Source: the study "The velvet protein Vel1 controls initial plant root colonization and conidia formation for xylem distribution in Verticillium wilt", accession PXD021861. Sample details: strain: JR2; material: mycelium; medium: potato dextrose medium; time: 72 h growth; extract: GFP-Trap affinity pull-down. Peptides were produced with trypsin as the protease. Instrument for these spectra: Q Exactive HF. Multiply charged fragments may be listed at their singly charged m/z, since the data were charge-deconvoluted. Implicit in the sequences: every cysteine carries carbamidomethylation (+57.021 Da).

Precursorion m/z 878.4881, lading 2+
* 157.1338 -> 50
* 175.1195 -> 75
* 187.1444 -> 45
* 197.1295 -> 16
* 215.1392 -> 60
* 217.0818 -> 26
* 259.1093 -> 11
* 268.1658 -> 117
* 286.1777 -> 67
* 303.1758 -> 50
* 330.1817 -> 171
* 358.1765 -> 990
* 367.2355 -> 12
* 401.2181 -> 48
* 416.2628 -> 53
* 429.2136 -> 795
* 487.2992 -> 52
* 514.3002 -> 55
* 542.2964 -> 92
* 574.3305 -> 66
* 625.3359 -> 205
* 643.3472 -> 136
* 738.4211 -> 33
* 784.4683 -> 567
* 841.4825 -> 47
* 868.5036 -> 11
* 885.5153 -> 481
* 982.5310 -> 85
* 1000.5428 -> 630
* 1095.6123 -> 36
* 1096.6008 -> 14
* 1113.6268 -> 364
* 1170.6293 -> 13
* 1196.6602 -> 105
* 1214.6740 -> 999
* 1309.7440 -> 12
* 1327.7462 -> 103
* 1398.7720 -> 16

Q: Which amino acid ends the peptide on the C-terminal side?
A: It is arginine (R).

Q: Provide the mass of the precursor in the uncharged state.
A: 1754.962 Da, which is the difference m/z − 1.00728 multiplied by 2.

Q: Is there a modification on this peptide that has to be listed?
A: Yes, report cyclisation to pyroglutamate on the N-terminus.

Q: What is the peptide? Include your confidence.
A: (pyro)-QFVAITLDTPLSALQR
Match confidence: high

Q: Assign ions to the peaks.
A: y1 (175.1195), IT-CO internal (187.1444), IT-H2O internal (197.1295), IT internal (215.1392), DT internal (217.0818), b2 (259.1093), AIT-H2O internal (268.1658), AIT internal (286.1777), y2 (303.1758), a3 (330.1817), b3 (358.1765), a4 (401.2181), y3 (416.2628), b4 (429.2136), y4 (487.2992), a5 (514.3002), b5 (542.2964), y5 (574.3305), b6-H2O (625.3359), b6 (643.3472), b7-H2O (738.4211), y7 (784.4683), y8 (885.5153), y9-H2O (982.5310), y9 (1000.5428), y10-H2O (1095.6123), y10-NH3 (1096.6008), y10 (1113.6268), y11-H2O (1196.6602), y11 (1214.6740), y12-H2O (1309.7440)

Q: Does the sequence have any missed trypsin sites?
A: No site was missed.

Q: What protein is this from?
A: Cystathionine beta-synthase (BJF96_g3235, A0A444RSI8), residues 476 to 491.

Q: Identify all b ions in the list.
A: b2, b3, b4, b5 and b6.